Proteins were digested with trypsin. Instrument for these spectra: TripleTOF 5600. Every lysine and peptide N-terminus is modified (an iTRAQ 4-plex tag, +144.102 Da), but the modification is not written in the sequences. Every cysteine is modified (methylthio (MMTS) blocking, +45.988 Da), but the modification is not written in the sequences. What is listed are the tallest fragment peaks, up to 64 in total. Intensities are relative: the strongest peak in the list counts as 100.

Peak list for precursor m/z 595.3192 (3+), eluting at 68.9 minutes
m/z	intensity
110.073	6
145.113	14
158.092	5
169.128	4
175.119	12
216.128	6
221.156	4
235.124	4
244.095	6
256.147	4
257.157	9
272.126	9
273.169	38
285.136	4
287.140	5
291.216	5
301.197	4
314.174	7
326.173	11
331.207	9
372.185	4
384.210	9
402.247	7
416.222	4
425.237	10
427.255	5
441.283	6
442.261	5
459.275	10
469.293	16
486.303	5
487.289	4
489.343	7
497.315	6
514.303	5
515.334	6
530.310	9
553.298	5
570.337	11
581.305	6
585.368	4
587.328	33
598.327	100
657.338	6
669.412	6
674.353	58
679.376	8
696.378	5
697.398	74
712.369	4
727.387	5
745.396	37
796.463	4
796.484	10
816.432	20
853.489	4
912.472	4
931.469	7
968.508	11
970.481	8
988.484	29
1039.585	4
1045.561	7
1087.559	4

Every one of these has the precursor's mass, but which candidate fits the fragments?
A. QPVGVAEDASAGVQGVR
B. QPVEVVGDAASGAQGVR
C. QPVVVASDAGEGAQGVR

Option: B; peptide: QPVEVVGDAASGAQGVR.

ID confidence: confident
Marked peaks:
m/z 158.092: y(1)-NH3
m/z 175.119: y(1)
m/z 244.095: GDA internal
m/z 257.157: y(2)-NH3
m/z 272.126: VGD internal
m/z 273.169: b(1)
m/z 326.173: PVE internal
m/z 331.207: y(3)
m/z 425.237: PVEV internal
m/z 427.255: VEVV internal
m/z 459.275: y(4)
m/z 469.293: b(3)
m/z 530.310: y(5)
m/z 570.337: a(4)
m/z 581.305: b(4)-NH3
m/z 587.328: y(6)
m/z 598.327: b(4)
m/z 657.338: y(7)-NH3
m/z 674.353: y(7)
m/z 679.376: b(5)-H2O
m/z 697.398: b(5)
m/z 727.387: y(8)-H2O
m/z 745.396: y(8)
m/z 796.463: b(6)
m/z 816.432: y(9)
m/z 853.489: b(7)
m/z 931.469: y(10)
m/z 968.508: b(8)
m/z 970.481: y(11)-H2O
m/z 988.484: y(11)
m/z 1087.559: y(12)